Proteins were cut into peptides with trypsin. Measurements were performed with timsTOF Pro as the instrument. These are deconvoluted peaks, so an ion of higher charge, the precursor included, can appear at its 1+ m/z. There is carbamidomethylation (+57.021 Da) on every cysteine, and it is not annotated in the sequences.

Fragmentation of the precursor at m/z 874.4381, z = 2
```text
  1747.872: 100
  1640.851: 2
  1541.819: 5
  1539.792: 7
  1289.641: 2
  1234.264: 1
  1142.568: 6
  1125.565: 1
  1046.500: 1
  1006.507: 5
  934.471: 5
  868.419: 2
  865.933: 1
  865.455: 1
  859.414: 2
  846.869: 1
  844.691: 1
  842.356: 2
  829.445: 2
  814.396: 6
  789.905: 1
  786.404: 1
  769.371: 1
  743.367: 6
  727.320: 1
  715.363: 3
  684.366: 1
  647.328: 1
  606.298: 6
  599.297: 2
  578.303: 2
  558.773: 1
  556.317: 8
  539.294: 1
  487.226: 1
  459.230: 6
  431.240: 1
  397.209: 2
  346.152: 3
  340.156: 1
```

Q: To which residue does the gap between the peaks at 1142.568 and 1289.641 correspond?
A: Measured gap 147.073 versus residue mass 147.068: a match to phenylalanine (F).

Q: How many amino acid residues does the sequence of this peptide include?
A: Its length is 15 residues.

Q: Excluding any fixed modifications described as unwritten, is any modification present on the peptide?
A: Yes, the peptide is modified: cyclisation to pyroglutamate on the N-terminus.

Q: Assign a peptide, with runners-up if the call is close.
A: (pyro)-QPHLFHAYSQPGVQR (0.99)

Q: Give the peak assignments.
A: 346.152 is b3+, 431.240 is a4+, 459.230 is b4+, 539.294 is y5-NH3+, 556.317 is y5+, 578.303 is a5+, 606.298 is b5+, 684.366 is y6+, 715.363 is a6+, 743.367 is b6+, 786.404 is a7+, 814.396 is b7+, 865.933 is p-NH3++, 934.471 is y8+, 1046.500 is b9-H2O+, 1125.565 is y10-NH3+, 1142.568 is y10+, 1289.641 is y11+, 1539.792 is y13+

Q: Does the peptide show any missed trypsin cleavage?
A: None were missed.